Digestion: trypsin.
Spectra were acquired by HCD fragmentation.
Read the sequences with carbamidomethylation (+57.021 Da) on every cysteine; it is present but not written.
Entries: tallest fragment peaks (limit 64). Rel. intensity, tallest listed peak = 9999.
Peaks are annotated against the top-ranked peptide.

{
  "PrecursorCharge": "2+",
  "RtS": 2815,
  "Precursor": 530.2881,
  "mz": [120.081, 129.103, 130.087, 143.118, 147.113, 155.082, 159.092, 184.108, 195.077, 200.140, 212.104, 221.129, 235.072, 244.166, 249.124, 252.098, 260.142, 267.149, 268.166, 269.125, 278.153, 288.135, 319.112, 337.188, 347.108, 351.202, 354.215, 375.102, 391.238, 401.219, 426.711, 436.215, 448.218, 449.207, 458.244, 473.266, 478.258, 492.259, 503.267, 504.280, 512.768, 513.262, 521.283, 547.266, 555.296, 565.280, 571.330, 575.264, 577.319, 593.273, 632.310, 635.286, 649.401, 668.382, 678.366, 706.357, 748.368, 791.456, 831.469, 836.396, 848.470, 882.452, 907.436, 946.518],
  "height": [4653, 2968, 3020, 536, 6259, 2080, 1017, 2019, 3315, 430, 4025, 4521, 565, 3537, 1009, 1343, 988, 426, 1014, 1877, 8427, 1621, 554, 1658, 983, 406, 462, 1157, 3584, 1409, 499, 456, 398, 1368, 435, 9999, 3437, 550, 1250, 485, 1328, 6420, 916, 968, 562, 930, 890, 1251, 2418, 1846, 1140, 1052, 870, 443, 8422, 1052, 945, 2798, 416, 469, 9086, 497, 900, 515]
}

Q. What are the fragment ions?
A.
mz,ion
129.103,y1-H2O
130.087,y1-NH3
147.113,y1
155.082,int(PG)
159.092,Imm-W
184.108,a2
195.077,b2-NH3
212.104,b2
252.098,b3-NH3
260.142,y2-H2O
268.166,int(PGI)
269.125,b3
278.153,y2
288.135,int(TW)
391.238,y3
401.219,int(ITW)
458.244,int(GITW)
473.266,y8²⁺
521.283,p-H2O²⁺
555.296,int(PGITW)
577.319,y4
668.382,int(PGITWI)
678.366,y5
791.456,y6
848.470,y7

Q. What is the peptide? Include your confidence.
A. NPGITWIMK
How sure: almost certain